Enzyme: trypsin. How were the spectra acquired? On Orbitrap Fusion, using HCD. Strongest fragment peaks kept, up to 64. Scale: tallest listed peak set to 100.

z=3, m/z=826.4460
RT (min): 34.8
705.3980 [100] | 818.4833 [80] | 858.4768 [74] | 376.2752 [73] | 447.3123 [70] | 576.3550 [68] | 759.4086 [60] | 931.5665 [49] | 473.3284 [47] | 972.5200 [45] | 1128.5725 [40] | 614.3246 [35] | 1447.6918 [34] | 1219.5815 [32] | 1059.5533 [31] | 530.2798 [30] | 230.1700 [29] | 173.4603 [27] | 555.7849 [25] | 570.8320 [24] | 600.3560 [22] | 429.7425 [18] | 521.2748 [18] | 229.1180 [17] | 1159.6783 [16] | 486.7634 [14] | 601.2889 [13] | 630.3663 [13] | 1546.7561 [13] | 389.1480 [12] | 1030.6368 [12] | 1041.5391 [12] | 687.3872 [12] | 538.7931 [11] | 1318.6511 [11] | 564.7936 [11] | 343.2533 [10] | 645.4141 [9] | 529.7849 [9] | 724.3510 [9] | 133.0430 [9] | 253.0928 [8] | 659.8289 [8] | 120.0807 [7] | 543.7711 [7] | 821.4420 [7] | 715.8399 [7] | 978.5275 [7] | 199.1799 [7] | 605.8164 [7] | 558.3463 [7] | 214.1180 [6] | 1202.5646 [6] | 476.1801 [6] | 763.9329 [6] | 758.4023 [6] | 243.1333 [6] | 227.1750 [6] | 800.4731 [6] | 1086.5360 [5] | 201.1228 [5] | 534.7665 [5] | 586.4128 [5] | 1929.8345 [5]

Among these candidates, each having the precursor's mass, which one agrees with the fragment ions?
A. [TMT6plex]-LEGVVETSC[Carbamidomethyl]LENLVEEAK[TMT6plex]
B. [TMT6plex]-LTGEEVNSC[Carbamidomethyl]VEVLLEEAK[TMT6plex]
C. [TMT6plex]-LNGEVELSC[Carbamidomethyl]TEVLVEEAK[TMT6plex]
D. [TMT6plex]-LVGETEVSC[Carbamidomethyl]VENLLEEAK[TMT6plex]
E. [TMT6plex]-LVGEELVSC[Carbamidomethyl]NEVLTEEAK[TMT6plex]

B, [TMT6plex]-LTGEEVNSC[Carbamidomethyl]VEVLLEEAK[TMT6plex]. Matches among the b and y ions: 5 for A, 18 for B, 5 for C, 9 for D and 5 for E.

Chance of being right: 0.99
Peak labels:
mz,ion
376.28,y_1
447.31,y_2
576.36,y_3
705.40,y_4
818.48,y_5
931.57,y_6
1030.64,y_7
1159.68,y_8
343.25,b_1
630.37,b_4
759.41,b_5
858.48,b_6
972.52,b_7
1059.55,b_8
1219.58,b_9
1318.65,b_10
1447.69,b_11
1546.76,b_12
558.35,y_3-18
687.39,y_4-18
800.47,y_5-18
1041.54,b_8-18
1202.56,b_9-17
473.33,a_3
199.18,internal LL-28
201.12,internal EV-28
214.12,internal VN
227.18,internal LL
229.12,internal EV
243.13,internal LE
389.15,internal C[Carbamidomethyl]VE
476.18,internal SC[Carbamidomethyl]VE
133.04,imm C(cam)
230.17,tag ion